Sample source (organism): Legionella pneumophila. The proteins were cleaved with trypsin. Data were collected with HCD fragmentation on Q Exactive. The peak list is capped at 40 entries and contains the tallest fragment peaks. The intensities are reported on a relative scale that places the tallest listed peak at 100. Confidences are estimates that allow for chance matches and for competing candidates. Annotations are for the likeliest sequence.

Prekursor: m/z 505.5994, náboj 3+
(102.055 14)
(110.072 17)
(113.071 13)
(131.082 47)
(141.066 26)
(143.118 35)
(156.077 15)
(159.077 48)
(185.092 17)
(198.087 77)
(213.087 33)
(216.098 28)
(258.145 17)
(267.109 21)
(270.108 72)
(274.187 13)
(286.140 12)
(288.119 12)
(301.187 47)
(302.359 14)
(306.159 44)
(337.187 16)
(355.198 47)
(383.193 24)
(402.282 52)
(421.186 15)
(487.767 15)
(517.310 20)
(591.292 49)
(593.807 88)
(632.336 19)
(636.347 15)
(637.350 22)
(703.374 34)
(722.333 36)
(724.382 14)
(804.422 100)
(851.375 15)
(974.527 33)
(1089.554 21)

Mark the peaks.
402.282: y3 +VRK; 517.310: y4 +D; 632.336: y5 +D; 703.374: y6 +A; 804.422: y7 +T; 974.527: y9 +GI; 487.767: y9(2+); 1089.554: y10 +D; 593.807: y11(2+) +P; 159.077: b2 +AS; 216.098: b3 +G; 141.066: b2-H2O; 198.087: b3-H2O; 131.082: a2; 185.092: int. PD-CO; 213.087: int. PD; 258.145: int. SGL; 270.108: int. PDG; 286.140: int. DGI; 288.119: int. TAD; 355.198: int. SGLP; 383.193: int. GLPD

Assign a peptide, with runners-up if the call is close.
ASGLPDGITADDVRK [99%]

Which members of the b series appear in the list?
b2 and b3.

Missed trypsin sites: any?
1, on the C-terminal side of R14.

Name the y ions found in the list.
y3, y4, y5, y6, y7, y9, y10 and y11.

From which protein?
Protein IcmE (DotG) (NCTC12000_00585, A0A378K1N3), residues 253 to 267; it is shared, with other genes numbering 3.